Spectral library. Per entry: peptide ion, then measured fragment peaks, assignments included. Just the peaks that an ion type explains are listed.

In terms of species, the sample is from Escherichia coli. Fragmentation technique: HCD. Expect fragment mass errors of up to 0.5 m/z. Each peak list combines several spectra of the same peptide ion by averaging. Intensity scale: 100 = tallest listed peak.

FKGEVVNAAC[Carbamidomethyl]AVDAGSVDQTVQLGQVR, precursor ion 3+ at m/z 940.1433
(257.2, 18) <y2-NH3>
(274.3, 18) <y2>
(402.3, 21) <y3>
(459.3, 61) <y4>
(561.3, 15) <b5>
(572.5, 53) <y5>
(573.3, 18) <y5 iso1>
(660.5, 19) <b6>
(683.4, 21) <y6-NH3>
(700.5, 72) <y6>
(701.4, 28) <y6 iso1>
(774.5, 15) <b7>
(799.5, 52) <y7>
(800.6, 34) <y7 iso1>
(845.5, 17) <b8>
(900.5, 53) <y8>
(901.6, 21) <y8 iso1>
(916.6, 19) <b9>
(1011.5, 24) <y9-NH3>
(1012.6, 15) <y9-NH3 iso1>
(1028.6, 43) <y9>
(1029.6, 30) <y9 iso1>
(1126.6, 17) <y10-NH3>
(1143.7, 100) <y10>
(1144.7, 70) <y10 iso1>
(1147.5, 31) <b11>
(1148.5, 16) <b11 iso1>
(1242.7, 26) <y11>
(1386.8, 31) <y13>
(1387.8, 33) <y13 iso1>
(1457.7, 22) <y14>
Estimated confidence: 0.99